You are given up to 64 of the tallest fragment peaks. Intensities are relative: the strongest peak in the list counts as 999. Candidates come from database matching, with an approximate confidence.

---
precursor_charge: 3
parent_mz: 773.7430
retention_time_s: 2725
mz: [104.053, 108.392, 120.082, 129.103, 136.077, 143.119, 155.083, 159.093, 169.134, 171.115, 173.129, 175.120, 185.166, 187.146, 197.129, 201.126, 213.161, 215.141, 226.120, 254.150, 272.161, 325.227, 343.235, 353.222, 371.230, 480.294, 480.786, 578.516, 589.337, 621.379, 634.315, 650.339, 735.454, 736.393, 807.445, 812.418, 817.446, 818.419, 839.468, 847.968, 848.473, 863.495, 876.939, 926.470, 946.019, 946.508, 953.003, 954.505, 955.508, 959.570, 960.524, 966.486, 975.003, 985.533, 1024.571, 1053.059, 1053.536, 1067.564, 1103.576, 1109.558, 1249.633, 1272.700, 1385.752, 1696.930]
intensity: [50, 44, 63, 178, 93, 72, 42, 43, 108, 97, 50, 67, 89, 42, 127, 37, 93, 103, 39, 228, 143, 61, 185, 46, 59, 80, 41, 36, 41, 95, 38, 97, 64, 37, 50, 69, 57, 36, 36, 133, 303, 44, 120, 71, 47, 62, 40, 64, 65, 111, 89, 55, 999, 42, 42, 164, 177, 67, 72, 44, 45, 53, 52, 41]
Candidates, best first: {"LTGVPVEEMLEAARIYATAER": "high, 90%"}
Molecular formula: C101H167N27O33S; Share of listed intensity explained: 46%; Bond coverage: 8 of 20; Source protein: Formate dehydrogenase (DEACI_0613, A0A8S0WMR2); Location: 126-146; Precursor neutral mass: 2318.207 Da
Identified fragments:
m/z 104.053: imm. M
m/z 136.077: imm. Y
m/z 175.120: y1
m/z 187.146: a2
m/z 197.129: b2-18
m/z 215.141: b2
m/z 254.150: b3-18
m/z 272.161: b3
m/z 343.235: a4
m/z 353.222: b4-18
m/z 371.230: b4
m/z 807.445: b8-18
m/z 812.418: y14^2
m/z 876.939: y15^2
m/z 926.470: y16^2
m/z 966.486: y17-17^2
m/z 975.003: y17^2
m/z 1053.059: y19^2
m/z 1103.576: y20^2

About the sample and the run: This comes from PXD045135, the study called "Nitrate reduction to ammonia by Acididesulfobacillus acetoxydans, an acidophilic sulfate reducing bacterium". Species of origin: Acididesulfobacillus acetoxydans. The sample: strain: DSM 29876; material: cells; medium: anoxic basal medium with glycerol and yeast extract; time: mid-exponential phase; treatment: nitrate as electron acceptor (20 mM nitrate). The sample was digested using trypsin. Instrument: Orbitrap Exploris 480; fragmentation: HCD.